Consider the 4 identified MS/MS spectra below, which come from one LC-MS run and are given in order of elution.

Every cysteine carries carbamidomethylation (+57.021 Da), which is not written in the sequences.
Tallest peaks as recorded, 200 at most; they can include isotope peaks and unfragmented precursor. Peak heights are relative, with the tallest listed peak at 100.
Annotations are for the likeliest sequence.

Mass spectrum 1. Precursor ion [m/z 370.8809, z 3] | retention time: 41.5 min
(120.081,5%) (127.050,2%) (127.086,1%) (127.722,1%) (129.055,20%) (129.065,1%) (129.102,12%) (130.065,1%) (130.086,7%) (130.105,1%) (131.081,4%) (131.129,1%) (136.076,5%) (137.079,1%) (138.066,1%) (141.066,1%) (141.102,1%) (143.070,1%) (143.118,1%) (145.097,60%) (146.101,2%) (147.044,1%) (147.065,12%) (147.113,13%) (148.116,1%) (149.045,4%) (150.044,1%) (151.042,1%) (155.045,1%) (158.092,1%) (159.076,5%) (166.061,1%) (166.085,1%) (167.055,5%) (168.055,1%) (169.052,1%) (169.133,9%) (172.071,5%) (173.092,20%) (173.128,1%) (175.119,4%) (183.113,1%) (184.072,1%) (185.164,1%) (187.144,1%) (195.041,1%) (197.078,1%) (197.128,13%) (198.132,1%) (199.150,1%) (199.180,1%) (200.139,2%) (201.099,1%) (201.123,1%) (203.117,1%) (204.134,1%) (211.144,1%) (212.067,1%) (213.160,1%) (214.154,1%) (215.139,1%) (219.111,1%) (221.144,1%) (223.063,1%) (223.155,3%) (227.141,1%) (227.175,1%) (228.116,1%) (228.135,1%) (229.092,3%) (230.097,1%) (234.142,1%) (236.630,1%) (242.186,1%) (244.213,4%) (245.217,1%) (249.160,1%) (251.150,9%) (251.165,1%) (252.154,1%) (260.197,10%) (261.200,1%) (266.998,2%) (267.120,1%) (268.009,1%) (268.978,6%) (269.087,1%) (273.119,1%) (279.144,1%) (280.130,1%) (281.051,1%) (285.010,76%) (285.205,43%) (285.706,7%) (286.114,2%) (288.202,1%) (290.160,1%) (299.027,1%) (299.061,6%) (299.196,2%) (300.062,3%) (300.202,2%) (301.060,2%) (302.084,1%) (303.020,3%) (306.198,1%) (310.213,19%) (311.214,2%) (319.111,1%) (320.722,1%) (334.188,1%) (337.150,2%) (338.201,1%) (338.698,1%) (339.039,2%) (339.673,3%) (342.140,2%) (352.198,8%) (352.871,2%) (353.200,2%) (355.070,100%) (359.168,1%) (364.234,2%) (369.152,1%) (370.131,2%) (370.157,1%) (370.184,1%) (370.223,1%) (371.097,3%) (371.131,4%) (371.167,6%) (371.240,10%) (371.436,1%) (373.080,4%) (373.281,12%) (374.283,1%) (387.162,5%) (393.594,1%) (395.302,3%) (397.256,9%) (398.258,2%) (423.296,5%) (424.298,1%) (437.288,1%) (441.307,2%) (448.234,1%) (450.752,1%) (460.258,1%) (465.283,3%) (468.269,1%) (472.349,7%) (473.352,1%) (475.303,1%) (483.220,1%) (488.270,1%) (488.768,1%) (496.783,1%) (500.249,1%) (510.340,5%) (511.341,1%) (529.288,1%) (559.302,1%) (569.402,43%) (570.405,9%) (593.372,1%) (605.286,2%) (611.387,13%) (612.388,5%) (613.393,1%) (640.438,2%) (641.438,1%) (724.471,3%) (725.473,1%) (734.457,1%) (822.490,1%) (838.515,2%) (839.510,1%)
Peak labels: 147.113 (y1+ +K); 260.197 (y2+ +L); 397.256 (y3+ +H); 510.340 (y4+ +L); 611.387 (y5+ +T); 306.198 (y5++); 724.471 (y6+ +I); 838.515 (y7+ +N); 159.076 (b2+ +TG); 273.119 (b3+ +N); 387.162 (b4+ +N); 500.249 (b5+ +I); 129.102 (y1-H2O+); 130.086 (y1-NH3+); 242.186 (y2-H2O+); 593.372 (y5-H2O+); 468.269 (y8-NH3++); 496.783 (y9-NH3++); 141.066 (b2-H2O+); 369.152 (b4-H2O+); 483.220 (b5-NH3+); 131.081 (a2+); 359.168 (a4+); 130.105 (y1-H2O+ isotope); 148.116 (y1+ isotope); 261.200 (y2+ isotope); 398.258 (y3+ isotope); 511.341 (y4+ isotope); 612.388 (y5+ isotope); 613.393 (y5+ 2nd isotope); 725.473 (y6+ isotope); 839.510 (y7+ isotope)
Top hit: TGNNITLHLK (confidence 90%)
Chemical formula: C48H83N15O15
Order not shown by the fragments: T1-G2
Likely also present: TAPVLLK, charge 2, m/z 371.25; its peaks: 173.092 (b2+); 373.281 (y3+); 472.349 (y4+); 569.402 (y5+); 640.438 (y6+)

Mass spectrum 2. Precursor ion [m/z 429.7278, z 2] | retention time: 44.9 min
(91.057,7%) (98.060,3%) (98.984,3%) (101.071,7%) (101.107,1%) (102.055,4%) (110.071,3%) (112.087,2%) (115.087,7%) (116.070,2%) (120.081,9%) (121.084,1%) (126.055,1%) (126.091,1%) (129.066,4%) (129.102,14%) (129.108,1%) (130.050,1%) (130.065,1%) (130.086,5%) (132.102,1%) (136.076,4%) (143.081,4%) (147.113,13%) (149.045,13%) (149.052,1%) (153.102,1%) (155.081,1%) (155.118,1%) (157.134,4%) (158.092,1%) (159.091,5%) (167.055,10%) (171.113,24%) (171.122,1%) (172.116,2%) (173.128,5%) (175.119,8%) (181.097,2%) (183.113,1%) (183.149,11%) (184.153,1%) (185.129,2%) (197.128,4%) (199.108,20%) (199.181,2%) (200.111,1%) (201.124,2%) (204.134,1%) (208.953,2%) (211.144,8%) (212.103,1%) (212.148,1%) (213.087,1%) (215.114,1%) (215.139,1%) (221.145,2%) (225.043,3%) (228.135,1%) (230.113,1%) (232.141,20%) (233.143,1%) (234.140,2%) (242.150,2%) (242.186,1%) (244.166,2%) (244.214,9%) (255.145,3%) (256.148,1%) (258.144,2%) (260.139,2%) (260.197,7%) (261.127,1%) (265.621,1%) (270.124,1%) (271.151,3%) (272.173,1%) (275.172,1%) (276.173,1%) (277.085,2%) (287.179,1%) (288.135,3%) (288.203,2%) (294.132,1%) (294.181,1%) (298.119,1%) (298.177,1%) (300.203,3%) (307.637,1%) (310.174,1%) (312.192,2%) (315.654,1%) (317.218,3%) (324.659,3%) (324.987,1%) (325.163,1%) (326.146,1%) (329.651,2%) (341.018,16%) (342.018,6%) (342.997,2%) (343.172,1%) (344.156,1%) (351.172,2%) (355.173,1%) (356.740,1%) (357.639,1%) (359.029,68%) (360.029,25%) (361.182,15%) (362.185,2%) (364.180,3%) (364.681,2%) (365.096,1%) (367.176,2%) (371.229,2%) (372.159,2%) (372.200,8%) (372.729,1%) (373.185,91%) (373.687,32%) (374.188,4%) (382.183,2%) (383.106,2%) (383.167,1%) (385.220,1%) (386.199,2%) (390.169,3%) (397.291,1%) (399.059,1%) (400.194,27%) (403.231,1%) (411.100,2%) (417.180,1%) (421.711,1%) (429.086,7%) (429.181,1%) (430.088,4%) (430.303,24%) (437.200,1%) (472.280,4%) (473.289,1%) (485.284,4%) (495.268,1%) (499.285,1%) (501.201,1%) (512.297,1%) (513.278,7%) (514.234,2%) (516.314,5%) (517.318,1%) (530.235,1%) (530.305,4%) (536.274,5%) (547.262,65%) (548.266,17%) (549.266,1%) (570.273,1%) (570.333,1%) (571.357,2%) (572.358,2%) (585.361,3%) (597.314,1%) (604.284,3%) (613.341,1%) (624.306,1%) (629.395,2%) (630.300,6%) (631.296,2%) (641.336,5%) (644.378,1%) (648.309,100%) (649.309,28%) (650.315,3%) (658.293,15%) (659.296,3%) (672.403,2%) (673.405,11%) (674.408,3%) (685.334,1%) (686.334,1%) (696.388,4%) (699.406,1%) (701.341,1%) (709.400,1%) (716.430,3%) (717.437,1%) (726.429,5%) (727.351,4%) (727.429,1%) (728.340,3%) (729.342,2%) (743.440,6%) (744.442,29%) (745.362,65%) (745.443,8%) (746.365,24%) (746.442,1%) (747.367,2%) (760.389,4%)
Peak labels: 175.119 (y1+ +R); 232.141 (y2+ +G); 361.182 (y3+ +E); 547.262 (y4+ +W); 648.309 (y5+ +T); 324.659 (y5++); 745.362 (y6+ +P); 373.185 (y6++); 211.144 (b2+ +IP); 312.192 (b3+ +T); 158.092 (y1-NH3+); 215.114 (y2-NH3+); 343.172 (y3-H2O+); 344.156 (y3-NH3+); 530.235 (y4-NH3+); 265.621 (y4-NH3++); 630.300 (y5-H2O+); 315.654 (y5-H2O++); 727.351 (y6-H2O+); 728.340 (y6-NH3+); 364.180 (y6-H2O++); 294.181 (b3-H2O+); 183.149 (a2+); 171.113 (int PT-CO); 181.097 (int PT-H2O); 199.108 (int PT); 260.139 (int TW-CO); 270.124 (int TW-H2O); 288.135 (int TW); 417.180 (int TWE); 102.055 (imm. E); 112.087 (imm. R-NH3); 159.091 (imm. W); 172.116 (int PT-CO isotope); 184.153 (a2+ isotope); 200.111 (int PT isotope); 212.148 (b2+ isotope); 233.143 (y2+ isotope); 325.163 (y5++ isotope); 362.185 (y3+ isotope); 364.681 (y6-H2O++ isotope); 373.687 (y6++ isotope); 374.188 (y6++ 2nd isotope); 548.266 (y4+ isotope); 549.266 (y4+ 2nd isotope); 649.309 (y5+ isotope); 650.315 (y5+ 2nd isotope); 729.342 (y6-NH3+ isotope); 746.365 (y6+ isotope); 747.367 (y6+ 2nd isotope)
Top hit: IPTWEGR (confidence 99%)
Chemical formula: C39H59N11O11
Order not shown by the fragments: none
Likely also present: RGGELQIM[Oxidation]ELK, charge 3, m/z 430.57; its peaks: 147.113 (y1+); 260.197 (y2+); 271.151 (b3+); 400.194 (b4+); 513.278 (b5+); 536.274 (y4+); 641.336 (b6+)

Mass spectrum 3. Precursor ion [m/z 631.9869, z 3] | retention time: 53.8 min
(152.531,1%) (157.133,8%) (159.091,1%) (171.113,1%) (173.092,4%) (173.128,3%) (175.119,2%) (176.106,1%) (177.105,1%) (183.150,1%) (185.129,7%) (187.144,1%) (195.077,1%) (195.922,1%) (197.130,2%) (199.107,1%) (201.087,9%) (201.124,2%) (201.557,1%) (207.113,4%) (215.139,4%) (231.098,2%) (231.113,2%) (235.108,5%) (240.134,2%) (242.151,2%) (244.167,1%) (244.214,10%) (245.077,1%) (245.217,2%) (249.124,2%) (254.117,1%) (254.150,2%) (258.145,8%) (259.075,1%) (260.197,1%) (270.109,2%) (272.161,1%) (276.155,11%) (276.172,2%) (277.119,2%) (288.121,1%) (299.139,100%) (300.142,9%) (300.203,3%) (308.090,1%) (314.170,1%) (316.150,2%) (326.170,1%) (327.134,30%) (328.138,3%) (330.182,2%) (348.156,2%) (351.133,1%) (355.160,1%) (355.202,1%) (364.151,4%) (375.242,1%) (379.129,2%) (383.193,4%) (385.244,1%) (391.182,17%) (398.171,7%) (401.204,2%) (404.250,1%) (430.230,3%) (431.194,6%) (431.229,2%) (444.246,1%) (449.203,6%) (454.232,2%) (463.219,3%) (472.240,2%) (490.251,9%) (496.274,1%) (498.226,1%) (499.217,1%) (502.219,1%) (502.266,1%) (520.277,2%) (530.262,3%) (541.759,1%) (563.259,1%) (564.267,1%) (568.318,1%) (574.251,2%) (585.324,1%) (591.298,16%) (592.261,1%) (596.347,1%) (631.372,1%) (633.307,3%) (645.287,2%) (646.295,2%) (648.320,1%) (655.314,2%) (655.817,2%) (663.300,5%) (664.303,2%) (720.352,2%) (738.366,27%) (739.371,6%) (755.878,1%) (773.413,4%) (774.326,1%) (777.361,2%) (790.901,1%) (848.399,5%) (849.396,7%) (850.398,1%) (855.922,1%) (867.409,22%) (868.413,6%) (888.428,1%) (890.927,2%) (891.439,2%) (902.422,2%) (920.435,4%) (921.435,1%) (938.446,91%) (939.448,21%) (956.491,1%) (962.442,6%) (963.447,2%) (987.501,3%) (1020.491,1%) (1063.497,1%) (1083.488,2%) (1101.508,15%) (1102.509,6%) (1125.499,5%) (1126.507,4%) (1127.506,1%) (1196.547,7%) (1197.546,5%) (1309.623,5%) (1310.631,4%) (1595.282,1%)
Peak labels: 276.155 (y2+ +EK); 404.250 (y3+ +K); 648.320 (y5+ +ED); 777.361 (y6+ +E); 848.399 (y7+ +A); 962.442 (y8+ +N); 1125.499 (y9+ +Y); 563.259 (y9++); 1196.547 (y10+ +A); 1309.623 (y11+ +L); 655.314 (y11++); 790.901 (y14++ +ASL); 890.927 (y16++ +AE); 185.129 (b2+ +IA); 314.170 (b3+ +E); 472.240 (b5+ +AS); 585.324 (b6+ +L); 258.145 (y2-H2O+); 316.150 (y5-NH3++); 454.232 (b5-H2O+); 157.133 (a2+); 444.246 (a5+); 655.817 (y11++ isotope); 963.447 (y8+ isotope); 1126.507 (y9+ isotope); 1127.506 (y9+ 2nd isotope); 1197.546 (y10+ isotope); 1310.631 (y11+ isotope)
Top hit: IAEASLLAYNAEEDKEK (confidence 90%)
Chemical formula: C82H132N20O31
Order not shown by the fragments: A4-S5, E13-D14, E16-K17
Likely also present: YYAEFTVDEK, charge 2, m/z 632.79; its peaks: 327.134 (b2+); 391.182 (y3+); 398.171 (b3+); 490.251 (y4+); 591.298 (y5+); 738.366 (y6+); 867.409 (y7+); 938.446 (y8+); 1101.508 (y9+)

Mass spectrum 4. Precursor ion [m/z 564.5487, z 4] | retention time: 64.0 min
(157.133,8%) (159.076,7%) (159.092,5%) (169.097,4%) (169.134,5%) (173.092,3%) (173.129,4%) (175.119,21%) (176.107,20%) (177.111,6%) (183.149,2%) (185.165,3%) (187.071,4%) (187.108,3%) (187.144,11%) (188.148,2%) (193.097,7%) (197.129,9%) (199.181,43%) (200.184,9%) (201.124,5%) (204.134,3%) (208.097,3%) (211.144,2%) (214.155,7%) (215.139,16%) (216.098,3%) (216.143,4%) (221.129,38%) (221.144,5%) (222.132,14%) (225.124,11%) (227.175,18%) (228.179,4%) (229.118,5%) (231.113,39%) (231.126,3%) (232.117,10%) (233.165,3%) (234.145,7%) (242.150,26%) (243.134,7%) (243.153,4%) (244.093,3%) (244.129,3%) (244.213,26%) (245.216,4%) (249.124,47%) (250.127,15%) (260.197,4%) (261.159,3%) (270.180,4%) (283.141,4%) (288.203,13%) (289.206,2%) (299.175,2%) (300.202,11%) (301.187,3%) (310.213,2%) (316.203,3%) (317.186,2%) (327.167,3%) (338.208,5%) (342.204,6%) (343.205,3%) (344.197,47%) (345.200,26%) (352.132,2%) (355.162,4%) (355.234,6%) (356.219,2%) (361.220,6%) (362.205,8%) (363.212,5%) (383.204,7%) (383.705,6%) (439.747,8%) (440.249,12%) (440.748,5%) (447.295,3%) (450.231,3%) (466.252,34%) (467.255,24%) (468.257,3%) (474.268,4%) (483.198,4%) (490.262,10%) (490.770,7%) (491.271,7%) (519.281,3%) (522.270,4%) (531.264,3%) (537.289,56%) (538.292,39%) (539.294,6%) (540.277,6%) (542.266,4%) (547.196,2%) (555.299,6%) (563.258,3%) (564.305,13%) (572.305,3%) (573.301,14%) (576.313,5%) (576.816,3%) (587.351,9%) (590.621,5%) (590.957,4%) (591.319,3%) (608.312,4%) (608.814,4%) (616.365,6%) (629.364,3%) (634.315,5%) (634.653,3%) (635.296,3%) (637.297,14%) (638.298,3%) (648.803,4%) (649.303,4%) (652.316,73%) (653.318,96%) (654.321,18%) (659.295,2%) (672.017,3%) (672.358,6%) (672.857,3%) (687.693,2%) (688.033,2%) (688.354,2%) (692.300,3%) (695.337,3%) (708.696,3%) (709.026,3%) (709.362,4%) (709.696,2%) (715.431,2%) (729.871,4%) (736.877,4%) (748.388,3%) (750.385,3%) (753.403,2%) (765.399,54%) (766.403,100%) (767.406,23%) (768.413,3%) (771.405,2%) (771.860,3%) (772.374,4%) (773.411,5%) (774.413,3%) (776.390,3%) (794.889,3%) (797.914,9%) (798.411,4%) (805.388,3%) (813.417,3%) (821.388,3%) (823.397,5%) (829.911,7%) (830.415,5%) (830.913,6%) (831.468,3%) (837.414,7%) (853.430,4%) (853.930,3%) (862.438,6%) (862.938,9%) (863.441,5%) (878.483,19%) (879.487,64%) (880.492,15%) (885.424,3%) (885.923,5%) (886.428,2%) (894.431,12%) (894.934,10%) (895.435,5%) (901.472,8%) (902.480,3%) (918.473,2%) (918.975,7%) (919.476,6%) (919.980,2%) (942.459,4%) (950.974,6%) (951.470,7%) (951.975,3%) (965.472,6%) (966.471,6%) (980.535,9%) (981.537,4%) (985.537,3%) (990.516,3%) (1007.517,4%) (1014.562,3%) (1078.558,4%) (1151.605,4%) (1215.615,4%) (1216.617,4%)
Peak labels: 175.119 (y1+ +R); 361.220 (y3+ +SV); 490.262 (y4+ +E); 637.297 (y5+ +M[Oxidation]); 750.385 (y6+ +L); 837.414 (y7+ +S); 965.472 (y8+ +Q); 1078.558 (y9+ +I); 1215.615 (y10+ +H); 608.312 (y10++); 672.358 (y11++ +K); 729.871 (y12++ +D); 829.911 (y14++ +AE); 894.431 (y15++ +E); 950.974 (y16++ +L); 634.315 (y16+++); 1007.517 (y17++ +L); 672.017 (y17+++); 242.150 (b2+ +LQ); 355.234 (b3+ +L); 753.403 (b13++); 344.197 (y3-NH3+); 573.301 (y5-CH4SO+); 773.411 (y7-CH4SO+); 901.472 (y8-CH4SO+); 1014.562 (y9-CH4SO+); 531.264 (y9-NH3++); 576.313 (y10-CH4SO++); 797.914 (y14-CH4SO++); 862.438 (y15-CH4SO++); 885.424 (y15-H2O++); 885.923 (y15-NH3++); 918.975 (y16-CH4SO++); 942.459 (y16-NH3++); 225.124 (b2-NH3+); 338.208 (b3-NH3+); 214.155 (a2+); 243.153 (b2+ isotope); 576.816 (y10-CH4SO++ isotope); 608.814 (y10++ isotope); 634.653 (y16+++ isotope); 638.298 (y5+ isotope); 672.857 (y11++ isotope); 774.413 (y7-CH4SO+ isotope); 798.411 (y14-CH4SO++ isotope); 830.415 (y14++ isotope); 830.913 (y14++ 2nd isotope); 862.938 (y15-CH4SO++ isotope); 863.441 (y15-CH4SO++ 2nd isotope); 886.428 (y15-NH3++ isotope); 894.934 (y15++ isotope); 895.435 (y15++ 2nd isotope); 902.480 (y8-CH4SO+ isotope); 919.476 (y16-CH4SO++ isotope); 919.980 (y16-CH4SO++ 2nd isotope); 951.470 (y16++ isotope); 951.975 (y16++ 2nd isotope); 966.471 (y8+ isotope); 1216.617 (y10+ isotope)
Top hit: LQLLEAEDKHIQSLM[Oxidation]ESVR (confidence 99%)
Chemical formula: C96H163N27O33S
Order not shown by the fragments: L1-Q2, A6-E7, S17-V18

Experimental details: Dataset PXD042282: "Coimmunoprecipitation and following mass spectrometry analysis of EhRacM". The sample was taken from Entamoeba histolytica HM-1:IMSS. DSP crosslinking, anti-HA agarose immunoprecipitation, HA-peptide elution; SP3 cleanup, reduction/alkylation, on-bead trypsin digestion; nanoLC C18 reverse-phase, Orbitrap Fusion Lumos DDA with HCD; Mascot/Scaffold search. Conditions of this sample: strain: HM-1:IMSS; material: trophozoites; genotype: HA-EhRacM overexpression; treatment: DSP crosslinking; medium: BIS medium; extract: anti-HA co-immunoprecipitation eluate. Digestion: trypsin. Acquired on Orbitrap Fusion Lumos.